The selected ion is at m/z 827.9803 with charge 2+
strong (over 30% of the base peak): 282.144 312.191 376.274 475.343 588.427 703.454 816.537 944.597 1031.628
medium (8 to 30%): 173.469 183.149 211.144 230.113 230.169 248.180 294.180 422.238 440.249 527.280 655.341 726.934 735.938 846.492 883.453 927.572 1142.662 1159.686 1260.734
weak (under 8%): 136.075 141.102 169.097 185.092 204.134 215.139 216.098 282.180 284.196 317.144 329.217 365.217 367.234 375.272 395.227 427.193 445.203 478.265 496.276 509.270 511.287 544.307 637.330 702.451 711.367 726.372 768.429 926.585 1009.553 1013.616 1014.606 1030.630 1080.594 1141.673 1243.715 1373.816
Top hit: [Acetyl]-AAPLTQSQIDLVK[TMT6plex] - very high, 99%
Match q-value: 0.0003
Protein: nitric oxide dioxygenase (CTHT_0019520, G0S336)
Organism: Chaetomium thermophilum
Stretches of unproven order: A1-A2
Fragment assignments: 141.102 int. AP-CO; 169.097 int. AP; 183.149 int. PL-CO; 185.092 b2+; 211.144 int. PL; 215.139 int. LT; 216.098 int. QS; 230.113 int. TQ; 230.169 cleaved tag; 282.144 b3+; 282.180 int. APL; 294.180 int. PLT-H2O; 312.191 int. PLT; 317.144 int. TQS; 367.234 a4+; 376.274 y1+; 395.227 b4+; 440.249 int. PLTQ; 445.203 int. TQSQ; 475.343 y2+; 478.265 b5-H2O+; 496.276 b5+; 527.280 int. PLTQS; 588.427 y3+; 655.341 int. PLTQSQ; 703.454 y4+; 711.367 b7+; 726.934 y11-H2O++; 735.938 y11++; 816.537 y5+; 926.585 y6-H2O+; 927.572 y6-NH3+; 944.597 y6+; 1013.616 y7-H2O+; 1014.606 y7-NH3+; 1031.628 y7+; 1141.673 y8-H2O+; 1142.662 y8-NH3+; 1159.686 y8+; 1243.715 y9-NH3+; 1260.734 y9+; 1373.816 y10+

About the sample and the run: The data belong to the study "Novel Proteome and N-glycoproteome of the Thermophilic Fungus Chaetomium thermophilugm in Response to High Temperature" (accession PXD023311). The sample analysed here came from Thermochaetoides thermophila. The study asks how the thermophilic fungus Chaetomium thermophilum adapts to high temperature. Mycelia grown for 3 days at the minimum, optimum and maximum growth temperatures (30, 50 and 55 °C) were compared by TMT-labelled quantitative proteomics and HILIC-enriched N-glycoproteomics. Conditions of this sample: strain: CGMCC 3.17990; material: mycelium; medium: CCM medium; time: 3 days growth; temperature: 30, 50 and 55 °C mixed in one TMT set; fraction: 17. The proteins underwent trypsin digestion. Peptides were fragmented with HCD and the spectra were recorded on Q Exactive Plus.